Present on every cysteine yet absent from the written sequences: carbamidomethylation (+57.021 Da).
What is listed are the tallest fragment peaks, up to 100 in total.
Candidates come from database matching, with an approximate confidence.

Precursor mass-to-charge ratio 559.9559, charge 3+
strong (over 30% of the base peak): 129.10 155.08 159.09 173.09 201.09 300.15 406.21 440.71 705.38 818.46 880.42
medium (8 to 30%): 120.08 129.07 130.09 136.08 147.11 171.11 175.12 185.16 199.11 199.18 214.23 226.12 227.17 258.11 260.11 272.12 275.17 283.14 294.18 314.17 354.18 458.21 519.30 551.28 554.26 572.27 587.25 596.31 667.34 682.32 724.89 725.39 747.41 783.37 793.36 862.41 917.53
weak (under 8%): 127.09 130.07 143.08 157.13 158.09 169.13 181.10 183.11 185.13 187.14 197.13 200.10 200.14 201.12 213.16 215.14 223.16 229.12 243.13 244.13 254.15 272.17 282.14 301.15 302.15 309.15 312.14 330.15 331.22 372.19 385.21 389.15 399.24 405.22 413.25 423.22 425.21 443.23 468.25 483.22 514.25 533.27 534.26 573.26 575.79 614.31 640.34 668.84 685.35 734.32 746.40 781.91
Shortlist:
#1 GAATAAELIPTMQEFK, probability 99%
Chemical formula: C74H120N18O24S | Theoretical neutral mass: 1676.8444 Da | Species: Dreissena polymorpha
Peak identities:
- 880.42: y7
- 129.10: y1-H2O
- 440.71: y7++
- 120.08: imm(F)
- 783.37: y6
- 682.32: y5
- 147.11: y1
- 294.18: y2
- 587.25: int(PTMQE)
- 129.07: b2
- 667.34: b8-H2O
- 130.09: y1-NH3
- 272.12: int(AAE)
- 862.41: y7-H2O
- 283.14: b4-H2O
- 572.27: b7
- 314.17: int(AEL)
- 226.12: int(AAT-H2O)
- 458.21: int(PTMQ)
- 554.26: b7-H2O
- 551.28: y4
- 354.18: b5-H2O
- 200.10: b3
- 685.35: b8
- 425.21: b6-H2O
- 443.23: b6
- 389.15: int(MQE)
- 372.19: b5
- 534.26: y4-NH3
- 423.22: y3
- 734.32: int(PTMQEF)
- 533.27: y4-H2O
- 244.13: int(AAT)
- 385.21: int(AAEL)
- 312.14: int(PTM-H2O)
- 405.22: y3-H2O
- 330.15: int(PTM)
- 301.15: b4

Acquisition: Taxonomy: Dreissena polymorpha. Digest: trypsin. Measured on Q Exactive.